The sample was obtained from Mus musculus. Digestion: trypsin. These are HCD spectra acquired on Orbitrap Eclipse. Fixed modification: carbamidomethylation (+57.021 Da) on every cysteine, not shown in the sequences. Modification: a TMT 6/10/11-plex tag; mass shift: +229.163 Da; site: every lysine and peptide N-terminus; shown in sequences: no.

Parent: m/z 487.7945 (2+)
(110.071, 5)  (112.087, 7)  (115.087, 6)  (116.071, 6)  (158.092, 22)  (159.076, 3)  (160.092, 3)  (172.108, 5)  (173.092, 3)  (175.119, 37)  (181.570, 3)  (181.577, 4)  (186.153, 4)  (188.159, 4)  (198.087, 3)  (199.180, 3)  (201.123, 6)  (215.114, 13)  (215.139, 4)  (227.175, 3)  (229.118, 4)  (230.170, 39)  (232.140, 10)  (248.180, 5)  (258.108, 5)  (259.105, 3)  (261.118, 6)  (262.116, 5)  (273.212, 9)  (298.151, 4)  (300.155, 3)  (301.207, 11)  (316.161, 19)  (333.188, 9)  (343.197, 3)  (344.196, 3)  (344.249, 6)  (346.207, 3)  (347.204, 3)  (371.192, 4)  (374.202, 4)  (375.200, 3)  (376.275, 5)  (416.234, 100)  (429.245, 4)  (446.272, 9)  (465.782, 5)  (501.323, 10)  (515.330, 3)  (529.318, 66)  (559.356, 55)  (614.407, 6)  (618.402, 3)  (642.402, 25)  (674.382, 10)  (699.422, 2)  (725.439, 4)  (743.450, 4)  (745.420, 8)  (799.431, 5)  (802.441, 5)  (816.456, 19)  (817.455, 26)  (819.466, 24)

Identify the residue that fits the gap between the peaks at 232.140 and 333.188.
A difference of 101.048 is observed; it matches threonine (T), residue mass 101.048.

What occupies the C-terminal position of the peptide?
It is arginine (R).

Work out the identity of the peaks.
175.119 y1 +R
232.140 y2 +G
333.188 y3 +T
446.272 y4 +I
559.356 y5 +I
674.382 y6 +D
301.207 b1 +A
416.234 b2 +D
529.318 b3 +I
642.402 b4 +I
743.450 b5 +T
158.092 y1-NH3
215.114 y2-NH3
316.161 y3-NH3
429.245 y4-NH3
725.439 b5-H2O
273.212 a1
501.323 a3
614.407 a4
159.076 internal TG
199.180 internal II-CO
201.123 internal DI-CO
215.139 internal IT
227.175 internal II
229.118 internal DI
112.087 R-NH3 immonium
230.170 whole tag

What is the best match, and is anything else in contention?
ADIITGR
Confidence: confident, 99%

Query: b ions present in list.
b1, b2, b3, b4 and b5.

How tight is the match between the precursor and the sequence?
The error is -1.5 ppm relative to the theoretical m/z of 487.7952.

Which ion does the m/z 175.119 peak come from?
For m/z 175.119, the assignment is y1: the last residue (R), charge 1+.

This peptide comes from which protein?
Band 4.1-like protein 1 (Epb41l1, Q9Z2H5), residues 198 to 204.